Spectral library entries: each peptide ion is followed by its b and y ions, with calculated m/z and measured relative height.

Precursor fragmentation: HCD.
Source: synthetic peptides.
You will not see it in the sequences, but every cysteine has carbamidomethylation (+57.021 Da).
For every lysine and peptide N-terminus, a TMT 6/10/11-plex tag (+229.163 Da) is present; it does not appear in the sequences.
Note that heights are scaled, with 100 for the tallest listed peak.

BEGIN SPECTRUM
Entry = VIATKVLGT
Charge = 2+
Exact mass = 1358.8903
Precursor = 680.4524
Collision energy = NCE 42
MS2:
(329.239, 100) <b_1>
(442.323, 62) <b_2>
(486.336, 67) <b_5 2+>
(513.360, 68) <b_3>
(535.871, 35) <b_6 2+>
(592.413, 17) <b_7 2+>
(614.407, 34) <b_4>
(620.923, 11) <b_8 2+>
(746.497, 14) <y_5>
(847.545, 22) <y_6>
(918.582, 28) <y_7>
(1031.666, 27) <y_8>
END SPECTRUM

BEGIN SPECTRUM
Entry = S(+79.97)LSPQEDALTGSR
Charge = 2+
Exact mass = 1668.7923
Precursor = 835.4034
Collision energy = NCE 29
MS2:
(175.119, 18) <y_1>
(319.172, 8) <y_3>
(397.169, 34) <b_1>
(420.220, 11) <y_4>
(533.304, 6) <y_5>
(537.265, 10) <y_10 2+>
(597.285, 13) <b_3>
(604.341, 100) <y_6>
(719.368, 20) <y_7>
(848.411, 12) <y_8>
(951.439, 4) <b_6>
(976.469, 7) <y_9>
(1066.466, 15) <b_7>
(1073.522, 76) <y_10>
(1137.503, 5) <b_8>
(1160.554, 34) <y_11>
(1250.587, 7) <b_9>
(1273.638, 24) <y_12>
END SPECTRUM

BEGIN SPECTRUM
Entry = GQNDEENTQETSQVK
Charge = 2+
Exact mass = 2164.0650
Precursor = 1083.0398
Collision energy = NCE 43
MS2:
(287.192, 35) <b_1>
(376.276, 78) <y_1>
(415.250, 32) <b_2>
(475.344, 28) <y_2>
(529.293, 21) <b_3>
(603.403, 11) <y_3>
(644.320, 100) <b_4>
(690.435, 15) <y_4>
(773.363, 32) <b_5>
(791.482, 8) <y_5>
(902.405, 22) <b_6>
(920.525, 5) <y_6>
(1016.448, 23) <b_7>
(1117.496, 6) <b_8>
(1245.554, 6) <b_9>
(1374.597, 3) <b_10>
END SPECTRUM

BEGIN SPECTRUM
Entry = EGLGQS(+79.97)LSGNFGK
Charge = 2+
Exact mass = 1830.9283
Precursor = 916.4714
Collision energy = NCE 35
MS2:
(359.213, 67) <b_1>
(376.276, 100) <y_1>
(416.234, 50) <b_2>
(433.297, 59) <y_2>
(529.318, 49) <b_3>
(580.366, 32) <y_3>
(586.340, 35) <b_4>
(694.409, 18) <y_4>
(714.398, 35) <b_5>
(751.430, 38) <y_5>
(838.462, 42) <y_6>
(951.546, 23) <y_7>
END SPECTRUM

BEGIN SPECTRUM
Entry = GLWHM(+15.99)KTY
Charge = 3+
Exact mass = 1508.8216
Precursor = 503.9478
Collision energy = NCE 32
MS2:
(182.081, 4) <y_1>
(283.129, 6) <y_2>
(287.192, 4) <b_1>
(362.211, 92) <b_4 2+>
(400.276, 47) <b_2>
(435.728, 30) <b_5 2+>
(462.744, 15) <y_5 2+>
(586.355, 75) <b_3>
(640.387, 63) <y_3>
(723.414, 100) <b_4>
(787.422, 23) <y_4>
(924.481, 4) <y_5>
END SPECTRUM

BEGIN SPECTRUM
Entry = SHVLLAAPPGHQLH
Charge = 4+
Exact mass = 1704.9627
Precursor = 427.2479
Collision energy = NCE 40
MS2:
(156.077, 36) <y_1>
(227.634, 12) <b_2 2+>
(267.643, 3) <y_4 2+>
(269.161, 6) <y_2>
(277.168, 27) <b_3 2+>
(296.154, 1) <y_5 2+>
(317.202, 24) <b_1>
(333.710, 35) <b_4 2+>
(344.680, 12) <y_6 2+>
(390.252, 16) <b_5 2+>
(393.206, 14) <y_7 2+>
(397.219, 4) <y_3>
(425.771, 5) <b_6 2+>
(437.257, 2) <b_11 3+>
(454.261, 100) <b_2>
(534.278, 9) <y_4>
(553.330, 36) <b_3>
(591.300, 5) <y_5>
(666.414, 11) <b_4>
(688.353, 15) <y_6>
(779.498, 1) <b_5>
(785.405, 9) <y_7>
(850.535, 1) <b_6>
END SPECTRUM

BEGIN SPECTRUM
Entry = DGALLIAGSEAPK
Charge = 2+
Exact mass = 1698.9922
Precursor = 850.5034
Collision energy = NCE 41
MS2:
(345.197, 27) <b_1>
(376.276, 26) <y_1>
(402.219, 28) <b_2>
(473.256, 92) <b_3>
(473.328, 98) <y_2>
(544.366, 19) <y_3>
(586.340, 100) <b_4>
(673.408, 4) <y_4>
(699.424, 69) <b_5>
(760.440, 4) <y_5>
(812.508, 20) <b_6>
(817.462, 8) <y_6>
(883.545, 9) <b_7>
(888.499, 10) <y_7>
(940.567, 4) <b_8>
(1001.583, 4) <y_8>
(1027.599, 3) <b_9>
(1114.667, 2) <y_9>
(1156.641, 4) <b_10>
(1227.678, 2) <b_11>
END SPECTRUM

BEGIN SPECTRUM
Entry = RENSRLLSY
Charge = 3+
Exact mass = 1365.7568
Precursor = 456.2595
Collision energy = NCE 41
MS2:
(182.081, 100) <y_1>
(193.639, 23) <b_1 2+>
(258.161, 5) <b_2 2+>
(269.113, 27) <y_2>
(315.182, 14) <b_3 2+>
(358.698, 18) <b_4 2+>
(386.271, 5) <b_1>
(436.749, 14) <b_5 2+>
(493.291, 9) <b_6 2+>
(515.314, 7) <b_2>
(716.389, 34) <b_4>
(738.414, 7) <y_6>
(981.500, 11) <y_8>
END SPECTRUM

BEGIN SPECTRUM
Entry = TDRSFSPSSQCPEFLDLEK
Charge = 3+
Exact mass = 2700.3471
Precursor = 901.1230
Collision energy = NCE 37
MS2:
(345.193, 6) <b_4 2+>
(376.276, 93) <y_1>
(446.245, 24) <b_2>
(462.243, 9) <b_6 2+>
(505.318, 52) <y_2>
(554.285, 6) <b_8 2+>
(597.801, 15) <b_9 2+>
(610.342, 10) <y_8 2+>
(618.402, 100) <y_3>
(661.831, 44) <b_10 2+>
(689.378, 5) <b_4>
(690.358, 6) <y_9 2+>
(733.429, 82) <y_4>
(741.846, 44) <b_11 2+>
(836.446, 6) <b_5>
(841.419, 19) <y_12 2+>
(846.513, 53) <y_5>
(854.894, 68) <b_13 2+>
(923.478, 13) <b_6>
(928.428, 18) <b_14 2+>
(993.582, 35) <y_6>
(1042.483, 18) <b_16 2+>
(1122.624, 9) <y_7>
(1219.677, 39) <y_8>
(1322.654, 11) <b_10>
END SPECTRUM

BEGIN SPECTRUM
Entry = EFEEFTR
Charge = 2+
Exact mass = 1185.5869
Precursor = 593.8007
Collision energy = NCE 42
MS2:
(175.119, 100) <y_1>
(276.167, 14) <y_2>
(359.213, 54) <b_1>
(423.235, 36) <y_3>
(506.281, 40) <b_2>
(552.278, 29) <y_4>
(635.324, 70) <b_3>
(681.320, 7) <y_5>
(764.366, 82) <b_4>
(828.389, 25) <y_6>
(911.435, 13) <b_5>
END SPECTRUM

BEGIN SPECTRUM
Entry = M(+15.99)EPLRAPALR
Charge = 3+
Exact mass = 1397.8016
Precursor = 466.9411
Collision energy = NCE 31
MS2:
(175.119, 43) <y_1>
(228.650, 9) <y_4 2+>
(264.169, 3) <y_5 2+>
(288.203, 2) <y_2>
(342.219, 2) <y_6 2+>
(359.240, 2) <y_3>
(377.206, 3) <b_1>
(436.747, 10) <b_5 2+>
(447.288, 100) <y_8 2+>
(456.293, 30) <y_4>
(472.265, 4) <b_6 2+>
(506.248, 28) <b_2>
(511.809, 12) <y_9 2+>
(520.792, 1) <b_7 2+>
(527.330, 26) <y_5>
(556.310, 23) <b_8 2+>
(603.301, 2) <b_3>
(612.852, 21) <b_9 2+>
(716.385, 3) <b_4>
END SPECTRUM